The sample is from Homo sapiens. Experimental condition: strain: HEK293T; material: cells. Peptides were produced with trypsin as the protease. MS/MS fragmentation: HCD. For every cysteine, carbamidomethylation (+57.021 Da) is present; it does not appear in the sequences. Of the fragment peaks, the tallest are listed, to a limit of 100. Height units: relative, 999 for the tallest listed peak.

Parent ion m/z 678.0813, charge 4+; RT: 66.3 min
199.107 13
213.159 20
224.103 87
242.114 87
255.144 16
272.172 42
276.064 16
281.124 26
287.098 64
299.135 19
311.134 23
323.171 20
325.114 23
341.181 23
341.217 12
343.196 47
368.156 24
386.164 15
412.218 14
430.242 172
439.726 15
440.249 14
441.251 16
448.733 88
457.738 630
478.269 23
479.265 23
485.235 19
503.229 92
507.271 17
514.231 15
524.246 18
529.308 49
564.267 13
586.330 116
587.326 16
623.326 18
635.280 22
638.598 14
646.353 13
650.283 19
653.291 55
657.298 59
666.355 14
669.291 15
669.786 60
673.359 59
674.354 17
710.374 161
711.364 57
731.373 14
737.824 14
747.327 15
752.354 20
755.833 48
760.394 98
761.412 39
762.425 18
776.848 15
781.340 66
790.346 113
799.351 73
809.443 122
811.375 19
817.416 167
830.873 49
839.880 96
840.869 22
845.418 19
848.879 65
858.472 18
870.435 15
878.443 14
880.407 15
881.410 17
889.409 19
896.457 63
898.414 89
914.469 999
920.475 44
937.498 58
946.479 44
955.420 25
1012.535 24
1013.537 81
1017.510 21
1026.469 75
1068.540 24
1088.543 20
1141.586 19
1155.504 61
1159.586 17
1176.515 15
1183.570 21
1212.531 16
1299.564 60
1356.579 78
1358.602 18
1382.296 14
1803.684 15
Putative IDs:
1) KVDCPGPGSGAEGSGPGSVVPGSSGVGTPR, secure
Modified residues: only the fixed ones
Chemical formula: C111H181N35O42S
Calculated monoisotopic mass: 2708.2824 Da
Precursor mass error: +5.0 ppm
Backbone bonds with an ion: 22 of 29
From protein: Transcription initiation factor TFIID subunit 4 (TAF4, O00268)
Location: 1019-1048
Taxon: Homo sapiens
Order taken from the database: K1-D3, P5-G6, P7-G8, P16-G17, G27-T28, P29-R30
Fragment assignments: internal TP = 199.107; internal PGS-H2O = 224.103; internal PGS = 242.114; y2-NH3 = 255.144; y2 = 272.172; internal DC = 276.064; internal GPGS = 299.135; internal PGSV = 341.181; b3 = 343.196; internal PGSSG = 386.164; y4 = 430.242; internal PGSVV = 440.249; y10-H2O^2+ = 448.733; y10^2+ = 457.738; internal PGSSGV = 485.235; b4 = 503.229; y11^2+ = 507.271; y5 = 529.308; y6 = 586.330; b14^2+ = 650.283; b6 = 657.298; b15-H2O^2+ = 669.786; y7 = 673.359; b17-NH3^2+ = 747.327; b17^2+ = 755.833; y8 = 760.394; b18-H2O^2+ = 790.346; b18^2+ = 799.351; b8 = 811.375; y9 = 817.416; b19-H2O^2+ = 839.880; b19^2+ = 848.879; b9-H2O = 880.407; b9-H2O M+1 = 881.410; b20-H2O^2+ = 889.409; y10-H2O = 896.457; b9 = 898.414; y10 = 914.469; b10 = 955.420; y11 = 1013.537; b11 = 1026.469; b12 = 1155.504; b13 = 1212.531; b14 = 1299.564; b15 = 1356.579